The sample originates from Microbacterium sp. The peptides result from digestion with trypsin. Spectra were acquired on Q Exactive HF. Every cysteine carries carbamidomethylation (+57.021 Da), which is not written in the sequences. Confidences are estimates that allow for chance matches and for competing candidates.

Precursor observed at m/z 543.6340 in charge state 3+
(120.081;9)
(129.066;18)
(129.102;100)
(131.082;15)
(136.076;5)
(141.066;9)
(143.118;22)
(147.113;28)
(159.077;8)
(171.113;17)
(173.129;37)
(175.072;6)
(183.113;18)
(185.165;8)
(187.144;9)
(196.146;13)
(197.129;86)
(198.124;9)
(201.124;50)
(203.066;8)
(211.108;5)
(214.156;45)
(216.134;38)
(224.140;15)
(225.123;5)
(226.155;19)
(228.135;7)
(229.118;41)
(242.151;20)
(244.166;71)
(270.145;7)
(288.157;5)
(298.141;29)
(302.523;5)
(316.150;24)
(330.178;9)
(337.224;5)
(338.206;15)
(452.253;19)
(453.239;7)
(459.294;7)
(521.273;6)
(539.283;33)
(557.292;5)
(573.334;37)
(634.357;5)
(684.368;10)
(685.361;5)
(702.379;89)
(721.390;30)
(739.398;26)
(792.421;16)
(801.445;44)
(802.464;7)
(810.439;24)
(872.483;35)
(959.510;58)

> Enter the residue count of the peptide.
15 residues in total.

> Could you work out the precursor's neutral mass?
The expression (m/z − 1.00728) × 3 evaluates to 1627.880 Da.

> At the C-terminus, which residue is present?
Lysine, symbol K.

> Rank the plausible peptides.
QLLDSLSAVENSKPK (0.99)

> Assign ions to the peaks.
129.102 [y1-H2O]; 702.379 [y6]; 244.166 [y2]; 959.510 [y9]; 201.124 [SL internal]; 214.156 [a2]; 801.445 [y7]; 229.118 [LD internal]; 216.134 [SK internal]; 173.129 [SL-CO internal]; 573.334 [y5]; 872.483 [y8]; 539.283 [b5-H2O]; 298.141 [LDS-H2O internal]; 147.113 [y1]; 739.398 [b7-H2O]; 316.150 [LDS internal]; 810.439 [b8-H2O]; 143.118 [AV-CO internal]; 242.151 [b2]; 452.253 [b4-H2O]; 226.155 [y2-H2O]; 183.113 [SL-H2O internal]; 171.113 [AV internal]; 131.082 [SA-CO internal]; 338.206 [b3-NH3]; 224.140 [b2-H2O]; 684.368 [y6-H2O]; 330.178 [NSK internal]; 141.066 [SA-H2O internal]; 198.124 [SK-H2O internal]; 159.077 [SA internal]; 203.066 [DS internal]; 270.145 [SLS-H2O internal]; 459.294 [y4]; 175.072 [DS-CO internal]; 288.157 [SLS internal]; 225.123 [b2-NH3]; 557.292 [b5]; 337.224 [b3-H2O]

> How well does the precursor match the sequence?
Theoretical m/z 543.6333; mass error +1.3 ppm.